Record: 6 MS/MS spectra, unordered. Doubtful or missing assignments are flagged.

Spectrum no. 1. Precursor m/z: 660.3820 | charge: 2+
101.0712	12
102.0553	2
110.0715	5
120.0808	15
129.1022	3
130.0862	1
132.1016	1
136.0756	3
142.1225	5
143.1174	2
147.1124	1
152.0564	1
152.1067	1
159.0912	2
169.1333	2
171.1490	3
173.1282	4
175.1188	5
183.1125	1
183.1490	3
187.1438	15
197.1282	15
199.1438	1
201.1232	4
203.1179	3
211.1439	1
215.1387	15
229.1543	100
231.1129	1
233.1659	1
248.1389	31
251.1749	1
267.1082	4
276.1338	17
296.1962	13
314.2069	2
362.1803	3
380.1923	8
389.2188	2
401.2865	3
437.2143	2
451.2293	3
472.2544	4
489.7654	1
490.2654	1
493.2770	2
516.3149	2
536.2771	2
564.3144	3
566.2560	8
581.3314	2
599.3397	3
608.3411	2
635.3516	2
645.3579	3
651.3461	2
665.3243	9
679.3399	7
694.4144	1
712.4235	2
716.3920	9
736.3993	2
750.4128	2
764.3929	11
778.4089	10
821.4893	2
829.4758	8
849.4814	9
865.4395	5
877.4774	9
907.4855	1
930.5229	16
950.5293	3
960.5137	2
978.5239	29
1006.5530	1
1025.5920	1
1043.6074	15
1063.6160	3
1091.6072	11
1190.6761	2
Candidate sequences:
#1 ITVVDALHEIPL - very high
Mass error: -0.2 ppm; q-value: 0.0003; Protein: Insulin-like growth factor-binding protein 7 (Igfbp7, Q61581); Measured neutral mass: 1318.749 Da; Peptide ends: one end was not made by the enzyme
Annotation:
102.0553 E immonium
110.0715 H immonium
132.1016 y1
171.1490 internal-VV-CO
173.1282 internal-TV-CO
183.1125 internal-TV-H2O
187.1438 a2
197.1282 b2-H2O
199.1438 internal-VV
201.1232 internal-TV
211.1439 y2-H2O
215.1387 b2
229.1543 y2
267.1082 internal-HE
296.1962 b3-H2O
314.2069 b3
362.1803 internal-LHE-H2O
380.1923 internal-LHE
437.2143 internal-DALH
451.2293 internal-ALHE
489.7654 b9++
493.2770 internal-LHEI
581.3314 b6-H2O
599.3397 b6
608.3411 y5
694.4144 b7-H2O
712.4235 b7
821.4893 a8
849.4814 b8
907.4855 y8
950.5293 a9
960.5137 b9-H2O
978.5239 b9
1006.5530 y9
1063.6160 a10
1091.6072 b10

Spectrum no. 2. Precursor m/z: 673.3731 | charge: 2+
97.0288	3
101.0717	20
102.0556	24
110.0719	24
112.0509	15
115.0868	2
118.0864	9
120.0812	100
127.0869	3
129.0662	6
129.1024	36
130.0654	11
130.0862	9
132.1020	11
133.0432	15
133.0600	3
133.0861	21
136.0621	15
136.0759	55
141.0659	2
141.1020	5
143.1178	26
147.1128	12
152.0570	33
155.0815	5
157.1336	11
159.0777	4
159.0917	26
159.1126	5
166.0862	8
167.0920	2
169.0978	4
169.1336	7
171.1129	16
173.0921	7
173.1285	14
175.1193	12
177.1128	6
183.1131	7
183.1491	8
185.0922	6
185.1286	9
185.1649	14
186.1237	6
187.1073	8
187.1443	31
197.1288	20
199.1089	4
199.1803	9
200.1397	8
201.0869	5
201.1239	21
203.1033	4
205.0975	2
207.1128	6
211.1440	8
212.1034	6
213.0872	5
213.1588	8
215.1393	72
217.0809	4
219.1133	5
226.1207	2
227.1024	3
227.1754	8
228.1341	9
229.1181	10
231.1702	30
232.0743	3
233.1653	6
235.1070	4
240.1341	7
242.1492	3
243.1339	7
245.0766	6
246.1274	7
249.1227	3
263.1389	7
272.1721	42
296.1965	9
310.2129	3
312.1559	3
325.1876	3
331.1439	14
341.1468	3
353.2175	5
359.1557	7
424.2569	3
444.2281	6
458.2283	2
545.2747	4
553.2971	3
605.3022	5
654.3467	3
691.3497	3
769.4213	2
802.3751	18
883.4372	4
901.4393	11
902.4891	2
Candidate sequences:
#1 VAC[Carbamidomethyl]ITEQVLTLV - high
Mass error: -0.5 ppm; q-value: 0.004; Protein: Dolichyl-diphosphooligosaccharide--protein glycosyltransferase subunit 1 (Rpn1, Q91YQ5); Measured neutral mass: 1344.732 Da; Peptide ends: one end was not made by the enzyme
Annotation:
101.0717 Q immonium
102.0556 E immonium
118.0864 y1
133.0432 C(cam) immonium
143.1178 a2
171.1129 b2
213.1588 y2-H2O
231.1702 y2
331.1439 b3
444.2281 b4
545.2747 b5
802.3751 b7
883.4372 b8-H2O
901.4393 b8

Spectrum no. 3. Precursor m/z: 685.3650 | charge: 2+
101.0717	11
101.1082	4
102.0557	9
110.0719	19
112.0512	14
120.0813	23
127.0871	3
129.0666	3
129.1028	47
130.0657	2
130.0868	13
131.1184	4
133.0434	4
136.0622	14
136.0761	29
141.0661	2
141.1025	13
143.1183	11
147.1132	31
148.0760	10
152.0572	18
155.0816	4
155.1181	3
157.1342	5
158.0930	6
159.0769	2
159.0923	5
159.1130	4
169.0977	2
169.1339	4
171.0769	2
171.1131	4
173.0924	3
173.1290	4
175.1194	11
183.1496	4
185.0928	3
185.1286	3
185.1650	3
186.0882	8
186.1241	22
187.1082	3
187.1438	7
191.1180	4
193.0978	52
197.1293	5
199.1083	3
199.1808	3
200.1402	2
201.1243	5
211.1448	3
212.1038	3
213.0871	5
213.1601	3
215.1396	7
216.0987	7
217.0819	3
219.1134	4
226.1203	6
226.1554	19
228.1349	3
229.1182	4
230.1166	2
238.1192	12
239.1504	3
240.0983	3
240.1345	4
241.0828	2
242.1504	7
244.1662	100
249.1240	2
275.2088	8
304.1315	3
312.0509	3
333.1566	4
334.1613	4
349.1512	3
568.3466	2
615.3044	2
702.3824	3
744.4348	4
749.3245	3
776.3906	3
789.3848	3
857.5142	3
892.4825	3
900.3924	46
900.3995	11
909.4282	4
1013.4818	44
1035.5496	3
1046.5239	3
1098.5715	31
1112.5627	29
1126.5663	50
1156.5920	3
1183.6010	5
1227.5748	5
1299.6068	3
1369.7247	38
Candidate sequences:
#1 GRDWNVD[Carbamidomethyl]LIPK - very low
#2 GRD[Carbamidomethyl]WNVDLIPK - very low
The doubt is over which residue is modified.
Measured neutral mass: 1368.715 Da
Annotation, assuming the first:
101.1082 K immonium
129.1028 y1-H2O
130.0868 y1-NH3
147.1132 y1
159.0923 W immonium
226.1554 y2-H2O
244.1662 y2
900.3924 b7
1013.4818 b8
1098.5715 a9
1126.5663 b9
1156.5920 y9
1369.7247 p

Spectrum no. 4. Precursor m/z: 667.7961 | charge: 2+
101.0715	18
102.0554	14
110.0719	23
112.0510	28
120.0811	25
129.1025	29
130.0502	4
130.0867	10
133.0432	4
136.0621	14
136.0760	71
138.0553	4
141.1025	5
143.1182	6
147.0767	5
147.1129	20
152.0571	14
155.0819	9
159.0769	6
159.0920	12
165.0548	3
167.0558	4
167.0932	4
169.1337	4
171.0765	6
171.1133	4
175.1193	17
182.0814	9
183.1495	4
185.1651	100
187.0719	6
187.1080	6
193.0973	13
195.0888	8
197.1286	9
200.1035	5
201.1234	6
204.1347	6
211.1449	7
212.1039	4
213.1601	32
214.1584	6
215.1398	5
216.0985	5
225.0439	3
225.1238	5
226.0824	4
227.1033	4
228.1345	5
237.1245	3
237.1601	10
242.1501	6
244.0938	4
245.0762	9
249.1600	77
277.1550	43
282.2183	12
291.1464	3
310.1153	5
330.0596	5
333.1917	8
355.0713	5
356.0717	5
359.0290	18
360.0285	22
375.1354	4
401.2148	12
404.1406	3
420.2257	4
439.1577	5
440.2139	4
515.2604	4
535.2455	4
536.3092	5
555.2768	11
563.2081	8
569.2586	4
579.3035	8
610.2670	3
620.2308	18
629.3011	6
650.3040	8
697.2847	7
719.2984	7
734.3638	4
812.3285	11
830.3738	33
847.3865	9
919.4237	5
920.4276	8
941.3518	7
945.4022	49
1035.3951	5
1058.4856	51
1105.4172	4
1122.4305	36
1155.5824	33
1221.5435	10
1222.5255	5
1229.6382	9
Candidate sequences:
#1 IVSSNDVGHDEY - moderate
Measured neutral mass: 1333.578 Da
Annotation:
102.0554 E immonium
110.0719 H immonium
136.0760 Y immonium
182.0814 y1
185.1651 a2
213.1601 b2
310.1153 internal-GHD
404.1406 internal-SSND
439.1577 internal-GHDE
563.2081 y4
620.2308 y5
719.2984 y6
1035.3951 y9
1122.4305 y10

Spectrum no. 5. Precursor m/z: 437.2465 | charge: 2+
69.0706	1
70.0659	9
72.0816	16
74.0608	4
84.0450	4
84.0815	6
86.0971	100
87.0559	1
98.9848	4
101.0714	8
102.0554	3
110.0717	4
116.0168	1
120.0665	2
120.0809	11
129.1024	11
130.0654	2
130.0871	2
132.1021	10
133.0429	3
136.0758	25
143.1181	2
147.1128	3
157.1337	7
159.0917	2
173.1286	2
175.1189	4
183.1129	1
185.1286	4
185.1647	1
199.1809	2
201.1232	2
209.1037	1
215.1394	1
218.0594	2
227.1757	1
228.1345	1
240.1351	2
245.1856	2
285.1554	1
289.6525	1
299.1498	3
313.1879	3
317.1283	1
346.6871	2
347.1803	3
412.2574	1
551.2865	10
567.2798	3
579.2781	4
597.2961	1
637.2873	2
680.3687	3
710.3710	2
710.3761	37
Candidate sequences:
#1 ALQVGC[Carbamidomethyl]LL - low
Measured neutral mass: 872.478 Da
Annotation:
72.0816 V immonium
84.0450 Q-NH3 immonium
86.0971 L/I immonium
101.0714 Q immonium
132.1021 y1
133.0429 C(cam) immonium
157.1337 a2
185.1286 b2
218.0594 internal-GC[Carbamidomethyl]
227.1757 y2-H2O
228.1345 internal-QV
245.1856 y2
285.1554 internal-QVG
313.1879 b3
317.1283 internal-VGC[Carbamidomethyl]
412.2574 b4

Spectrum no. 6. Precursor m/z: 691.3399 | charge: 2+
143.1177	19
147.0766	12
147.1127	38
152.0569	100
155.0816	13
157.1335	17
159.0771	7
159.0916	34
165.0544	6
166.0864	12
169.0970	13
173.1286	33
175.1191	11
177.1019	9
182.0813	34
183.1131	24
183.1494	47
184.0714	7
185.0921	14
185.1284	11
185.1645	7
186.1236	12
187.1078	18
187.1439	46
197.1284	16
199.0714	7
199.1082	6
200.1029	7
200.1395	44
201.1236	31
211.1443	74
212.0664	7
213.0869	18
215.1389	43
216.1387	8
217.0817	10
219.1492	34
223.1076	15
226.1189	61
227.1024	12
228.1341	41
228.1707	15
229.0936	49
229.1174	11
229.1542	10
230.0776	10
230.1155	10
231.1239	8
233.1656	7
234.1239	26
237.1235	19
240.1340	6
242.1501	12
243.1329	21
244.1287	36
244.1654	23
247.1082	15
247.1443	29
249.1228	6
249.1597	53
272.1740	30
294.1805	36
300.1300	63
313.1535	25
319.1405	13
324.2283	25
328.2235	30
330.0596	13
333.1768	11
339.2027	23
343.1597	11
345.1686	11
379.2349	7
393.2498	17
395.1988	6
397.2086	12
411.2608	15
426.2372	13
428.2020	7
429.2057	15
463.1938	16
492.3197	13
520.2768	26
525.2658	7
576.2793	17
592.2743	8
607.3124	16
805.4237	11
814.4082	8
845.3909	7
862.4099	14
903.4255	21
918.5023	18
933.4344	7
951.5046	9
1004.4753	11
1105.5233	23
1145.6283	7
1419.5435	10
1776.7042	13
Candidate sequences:
#1 NNAYLAQSPQLY - high
Mass error: -1.5 ppm; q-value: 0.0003; Protein: Aspartate--tRNA ligase, cytoplasmic (Dars1, Q922B2); Measured neutral mass: 1380.665 Da; Peptide ends: one end was not made by the enzyme
Annotation:
182.0813 y1
212.0664 b2-NH3
229.0936 b2
300.1300 b3
463.1938 b4
520.2768 y4
576.2793 b5
607.3124 y5
862.4099 b8

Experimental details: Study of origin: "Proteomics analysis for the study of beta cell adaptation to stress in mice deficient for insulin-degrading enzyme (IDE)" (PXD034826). Taxonomy: Mus musculus. Enzyme: trypsin. Note that the instrument was timsTOF. The software merged each recognised isotope cluster into one peak at charge 1.